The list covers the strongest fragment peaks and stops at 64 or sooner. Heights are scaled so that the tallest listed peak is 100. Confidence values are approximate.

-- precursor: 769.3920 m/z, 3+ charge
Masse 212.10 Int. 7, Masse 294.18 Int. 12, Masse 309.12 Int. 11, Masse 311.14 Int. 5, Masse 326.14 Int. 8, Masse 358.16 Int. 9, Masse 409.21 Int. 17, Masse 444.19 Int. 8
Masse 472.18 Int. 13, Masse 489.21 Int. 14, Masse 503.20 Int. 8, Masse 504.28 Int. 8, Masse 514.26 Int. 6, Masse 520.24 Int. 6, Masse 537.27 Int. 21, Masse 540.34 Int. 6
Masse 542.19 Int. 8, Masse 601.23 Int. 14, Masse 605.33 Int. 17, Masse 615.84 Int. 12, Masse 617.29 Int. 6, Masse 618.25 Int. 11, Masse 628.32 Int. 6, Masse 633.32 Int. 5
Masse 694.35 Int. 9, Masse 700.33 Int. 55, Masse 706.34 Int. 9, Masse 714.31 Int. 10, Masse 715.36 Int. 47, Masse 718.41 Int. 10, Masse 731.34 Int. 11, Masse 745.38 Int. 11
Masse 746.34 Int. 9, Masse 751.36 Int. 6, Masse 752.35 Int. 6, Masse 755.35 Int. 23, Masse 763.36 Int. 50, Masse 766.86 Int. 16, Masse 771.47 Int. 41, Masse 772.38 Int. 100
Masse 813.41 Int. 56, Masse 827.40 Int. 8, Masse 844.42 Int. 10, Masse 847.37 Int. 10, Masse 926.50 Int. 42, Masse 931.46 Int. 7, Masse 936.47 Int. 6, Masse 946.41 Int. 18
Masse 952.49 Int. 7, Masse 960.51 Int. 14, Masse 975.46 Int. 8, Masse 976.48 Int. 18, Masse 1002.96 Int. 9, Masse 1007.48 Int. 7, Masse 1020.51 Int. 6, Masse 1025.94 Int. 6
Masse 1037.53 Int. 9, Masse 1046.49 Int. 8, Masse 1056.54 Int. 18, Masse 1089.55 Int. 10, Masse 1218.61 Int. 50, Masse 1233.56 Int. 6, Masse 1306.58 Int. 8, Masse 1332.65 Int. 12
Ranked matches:
* LIGAPPGYVGYEEGGQLTETVR	0.90
Elemental formula: C103H160N26O34 | Theoretical neutral mass: 2305.1590 Da | Precursor error: -2.1 ppm | Explained intensity: 13% | Bond coverage: 7 of 21
Peak labels:
y11: 1218.61
y18^2: 976.48
y5: 605.33
y9: 960.51
y6: 718.41
y10: 1089.55
y4: 504.28
Further peaks fit a co-eluting peptide: VEEMDWEGIDGVR (2+), giving b3 358.16, y7 745.38, y8 931.46, y9 1046.49, y11 1306.58

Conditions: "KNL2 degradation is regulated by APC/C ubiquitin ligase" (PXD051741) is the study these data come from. The sample under study is from Arabidopsis thaliana. The study asks how the kinetochore protein KNL2 is degraded in Arabidopsis and tests the role of the APC/C ubiquitin ligase. Tagged KNL2 was affinity-purified from Arabidopsis suspension cells, and the co-purified proteins were identified by gel-based LC-MS/MS to find interaction partners, including ubiquitin-pathway proteins. Experimental condition: extract: IgG bead affinity purification, in-gel tryptic digest. Digestion was done with trypsin. Data acquired on maXis.